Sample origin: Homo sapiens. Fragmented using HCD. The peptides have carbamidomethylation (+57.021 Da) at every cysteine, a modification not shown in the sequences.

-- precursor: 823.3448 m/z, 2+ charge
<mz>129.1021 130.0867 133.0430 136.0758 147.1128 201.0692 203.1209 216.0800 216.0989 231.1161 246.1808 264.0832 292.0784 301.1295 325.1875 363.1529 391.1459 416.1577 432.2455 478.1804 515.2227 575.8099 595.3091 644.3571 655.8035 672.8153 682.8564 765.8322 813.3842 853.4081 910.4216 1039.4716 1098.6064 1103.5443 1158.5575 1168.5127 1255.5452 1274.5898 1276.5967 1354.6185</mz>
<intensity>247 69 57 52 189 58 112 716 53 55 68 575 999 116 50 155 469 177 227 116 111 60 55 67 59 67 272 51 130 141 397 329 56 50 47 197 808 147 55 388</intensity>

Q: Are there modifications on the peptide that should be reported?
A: None.

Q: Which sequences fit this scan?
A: CMVSEEGGNSYGEVK
Confidence: 99%

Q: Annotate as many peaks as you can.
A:
- y1-H2O, 129.1021
- y1-NH3, 130.0867
- a1, 133.0430
- imm(Y), 136.0758
- y1, 147.1128
- int. MV-CO, 203.1209
- int. MV, 231.1161
- y2, 246.1808
- a2, 264.0832
- b2, 292.0784
- a3, 363.1529
- b3, 391.1459
- y4, 432.2455
- b4, 478.1804
- y5, 595.3091
- y8, 853.4081
- y9, 910.4216
- y10, 1039.4716
- y11, 1168.5127
- y12, 1255.5452
- y13, 1354.6185